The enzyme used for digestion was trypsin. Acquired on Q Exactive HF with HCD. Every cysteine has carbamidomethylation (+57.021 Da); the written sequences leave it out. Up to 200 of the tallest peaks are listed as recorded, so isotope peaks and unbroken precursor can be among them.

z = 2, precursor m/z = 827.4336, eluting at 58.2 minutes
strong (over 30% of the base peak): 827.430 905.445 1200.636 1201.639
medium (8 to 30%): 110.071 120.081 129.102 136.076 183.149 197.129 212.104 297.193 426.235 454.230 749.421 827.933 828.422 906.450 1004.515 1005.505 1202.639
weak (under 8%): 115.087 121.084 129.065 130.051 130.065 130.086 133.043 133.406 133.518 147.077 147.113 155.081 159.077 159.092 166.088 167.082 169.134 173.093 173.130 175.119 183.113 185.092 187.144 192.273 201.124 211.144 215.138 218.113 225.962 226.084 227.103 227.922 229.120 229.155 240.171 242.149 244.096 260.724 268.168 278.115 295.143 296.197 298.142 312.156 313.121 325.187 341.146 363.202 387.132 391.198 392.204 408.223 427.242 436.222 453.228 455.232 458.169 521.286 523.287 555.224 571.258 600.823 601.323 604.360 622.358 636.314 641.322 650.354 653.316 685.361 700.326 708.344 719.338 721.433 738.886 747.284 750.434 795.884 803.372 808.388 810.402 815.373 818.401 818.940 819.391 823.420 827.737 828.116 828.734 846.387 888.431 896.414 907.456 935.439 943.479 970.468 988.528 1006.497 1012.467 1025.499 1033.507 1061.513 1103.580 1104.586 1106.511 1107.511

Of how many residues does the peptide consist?
It contains 16 residues.

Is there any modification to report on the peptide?
Yes, report deamidation on Q1.

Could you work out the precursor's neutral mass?
It is 1652.853 Da, since (m/z − 1.00728) × 2 gives that value.

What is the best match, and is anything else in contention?
Q[+0.9840]GGPIPVVPTADFQAR (very strong)

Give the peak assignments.
120.081 F immonium; 121.084 F immonium 13C; 155.081 internal GP; 159.077 a2; 169.134 internal PV-CO; 173.093 internal TA; 175.119 y1; 183.149 internal PI-CO; 197.129 internal PV; 211.144 internal PI; 212.104 internal GGP; 226.084 b3-H2O; 244.096 b3; 268.168 internal GPI; 296.197 internal PVV; 325.187 internal GGPI; 341.146 b4; 426.235 a5; 427.242 a5 13C; 436.222 b5-H2O; 453.228 y8++; 454.230 b5; 455.232 b5 13C; 521.286 y4; 600.823 y11++; 601.323 y11++ 13C; 622.358 a7; 636.314 y5; 650.354 b7; 749.421 b8; 808.388 y7; 827.430 precursor++; 827.933 precursor++ 13C; 888.431 y8-NH3; 905.445 y8; 906.450 y8 13C; 907.456 y8 13C2; 1004.515 y9; 1103.580 y10; 1104.586 y10 13C; 1200.636 y11; 1201.639 y11 13C; 1202.639 y11 13C2

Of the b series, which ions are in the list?
b3, b4, b5, b7 and b8.